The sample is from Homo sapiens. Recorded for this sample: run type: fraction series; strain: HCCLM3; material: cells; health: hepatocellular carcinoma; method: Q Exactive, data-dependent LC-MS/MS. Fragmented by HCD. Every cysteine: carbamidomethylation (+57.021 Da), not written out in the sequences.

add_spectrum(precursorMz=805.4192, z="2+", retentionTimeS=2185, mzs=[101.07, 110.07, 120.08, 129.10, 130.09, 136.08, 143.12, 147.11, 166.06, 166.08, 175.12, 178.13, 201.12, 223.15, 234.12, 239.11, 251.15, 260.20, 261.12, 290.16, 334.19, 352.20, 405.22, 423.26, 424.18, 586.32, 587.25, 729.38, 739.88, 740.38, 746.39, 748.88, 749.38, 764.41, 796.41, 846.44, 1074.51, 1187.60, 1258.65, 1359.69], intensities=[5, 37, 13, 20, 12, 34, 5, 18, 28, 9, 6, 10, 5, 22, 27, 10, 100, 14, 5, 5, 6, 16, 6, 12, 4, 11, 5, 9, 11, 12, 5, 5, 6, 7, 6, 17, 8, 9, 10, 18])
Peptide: LHTALNNPYYYLK [high]
Precursor error: -3.8 ppm | Intensity explained: 77% | Protein's organism: Homo sapiens | Precursor neutral mass: 1608.824 Da | Residues the ladder does not order: A4-L5
Matched peaks: 110.07 immonium H | 129.10 y1-H2O | 130.09 y1-NH3 | 136.08 immonium Y | 147.11 y1 | 223.15 a2 | 239.11 int HT | 251.15 b2 | 260.20 y2 | 261.12 int PY | 334.19 b3-H2O | 352.20 b3 | 405.22 b4-H2O | 423.26 y3 | 424.18 int PYY | 586.32 y4 | 587.25 int PYYY | 739.88 y12-H2O(2+) | 740.38 y12-H2O(2+) 13C | 746.39 b7-H2O | 748.88 y12(2+) | 749.38 y5 | 764.41 b7 | 796.41 p-H2O(2+) | 846.44 y6 | 1074.51 y8 | 1258.65 y10 | 1359.69 y11